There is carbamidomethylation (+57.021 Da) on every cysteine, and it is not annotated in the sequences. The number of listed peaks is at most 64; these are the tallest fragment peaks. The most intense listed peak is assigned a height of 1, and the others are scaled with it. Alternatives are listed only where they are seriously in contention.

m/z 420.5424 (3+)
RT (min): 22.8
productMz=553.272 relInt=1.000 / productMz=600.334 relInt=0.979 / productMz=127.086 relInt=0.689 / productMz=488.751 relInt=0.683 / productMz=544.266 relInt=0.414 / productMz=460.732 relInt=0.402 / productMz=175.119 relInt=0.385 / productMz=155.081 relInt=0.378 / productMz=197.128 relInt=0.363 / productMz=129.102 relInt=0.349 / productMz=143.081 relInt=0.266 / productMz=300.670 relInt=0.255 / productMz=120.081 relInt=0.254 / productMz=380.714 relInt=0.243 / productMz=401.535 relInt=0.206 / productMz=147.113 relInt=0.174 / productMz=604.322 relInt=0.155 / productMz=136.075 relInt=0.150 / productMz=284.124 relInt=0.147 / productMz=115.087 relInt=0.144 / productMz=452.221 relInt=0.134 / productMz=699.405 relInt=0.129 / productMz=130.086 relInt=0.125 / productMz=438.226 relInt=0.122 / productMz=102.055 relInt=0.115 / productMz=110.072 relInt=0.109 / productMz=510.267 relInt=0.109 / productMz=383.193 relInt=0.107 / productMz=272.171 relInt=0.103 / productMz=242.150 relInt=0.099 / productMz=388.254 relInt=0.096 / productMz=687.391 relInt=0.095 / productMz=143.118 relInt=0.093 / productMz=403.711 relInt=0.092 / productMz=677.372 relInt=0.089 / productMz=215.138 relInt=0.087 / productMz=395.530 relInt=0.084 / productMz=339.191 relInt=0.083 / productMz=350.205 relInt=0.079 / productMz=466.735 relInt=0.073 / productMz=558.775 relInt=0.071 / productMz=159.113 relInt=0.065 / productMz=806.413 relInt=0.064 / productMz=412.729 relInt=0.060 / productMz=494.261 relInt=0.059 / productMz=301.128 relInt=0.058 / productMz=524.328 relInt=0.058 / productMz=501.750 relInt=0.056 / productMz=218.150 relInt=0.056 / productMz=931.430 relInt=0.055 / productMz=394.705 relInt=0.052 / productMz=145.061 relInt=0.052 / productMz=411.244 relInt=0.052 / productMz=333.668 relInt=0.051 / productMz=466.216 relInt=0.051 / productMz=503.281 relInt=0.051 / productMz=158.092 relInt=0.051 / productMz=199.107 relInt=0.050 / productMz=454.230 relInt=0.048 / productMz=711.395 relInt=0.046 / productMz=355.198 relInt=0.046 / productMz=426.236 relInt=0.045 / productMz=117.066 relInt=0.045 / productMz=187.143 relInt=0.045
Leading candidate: GPETDRPNFAR
Confidence in the match: near certain, 99%
Close rivals: nothing close
Mods: none
Chemical formula: C53H82N18O18
Calculated mass: 1258.6054 Da
Precursor mass error: -0.1 ppm
Matched intensity: 44%
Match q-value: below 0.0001
Source protein: Chitinase (A0A7M7QHC3)
Protein positions: 345-355
Precursor neutral mass: 1258.605 Da
Ions assigned: imm E (102.055), imm F (120.081), a2+ (127.086), b2+ (155.081), y1-NH3+ (158.092), y1+ (175.119), b3+ (284.124), y6++ (380.714), y10+++ (401.535), y7++ (438.226), y8++ (488.751), y9-H2O++ (544.266), y9++ (553.272), y5+ (604.322)

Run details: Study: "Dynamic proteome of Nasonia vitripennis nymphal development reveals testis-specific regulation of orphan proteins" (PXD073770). organism=Nasonia vitripennis. Digestion protease: trypsin. Acquired on Q Exactive HF.